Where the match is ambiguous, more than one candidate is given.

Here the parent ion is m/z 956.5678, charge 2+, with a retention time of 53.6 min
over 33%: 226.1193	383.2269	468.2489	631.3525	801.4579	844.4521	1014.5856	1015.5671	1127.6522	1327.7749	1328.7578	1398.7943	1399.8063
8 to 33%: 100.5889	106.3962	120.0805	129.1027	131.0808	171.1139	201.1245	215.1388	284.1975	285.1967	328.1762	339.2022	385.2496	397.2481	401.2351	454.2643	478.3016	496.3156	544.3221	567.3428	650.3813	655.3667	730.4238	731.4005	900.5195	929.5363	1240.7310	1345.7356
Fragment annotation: internal VA = 171.1139 | b2 = 201.1245 | internal TI = 215.1388 | b4-H2O = 383.2269 | b4 = 401.2351 | b5-H2O = 496.3156 | y4 = 544.3221 | b6-H2O = 567.3428 | y5 = 631.3525 | y6 = 730.4238 | y7 = 801.4579 | y8 = 900.5195 | y9 = 1014.5856 | y10 = 1127.6522 | y11 = 1240.7310 | y12 = 1327.7749 | y13 = 1398.7943 | y13 isotope = 1399.8063
First choice: VTISLASLLNVAVSQQIR, probability 0.99
PTMs: none | Precursor error: +3.0 ppm | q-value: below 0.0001 | Protein match: Ig-like domain-containing protein (Celly_3260, F0RF61) | Order taken from the database: V1-T2, I3-S4, Q15-R18

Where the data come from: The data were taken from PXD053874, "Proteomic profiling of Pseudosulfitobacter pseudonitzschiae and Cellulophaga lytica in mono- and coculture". The study covers Cellulophaga lytica and Pseudosulfitobacter pseudonitzschiae. Experimental condition: material: cells from agar colonies; medium: RMAR agar (1.2% agar). Digestion protease: trypsin. For these measurements the instrument was Orbitrap Exploris 480 and fragmentation was done by HCD.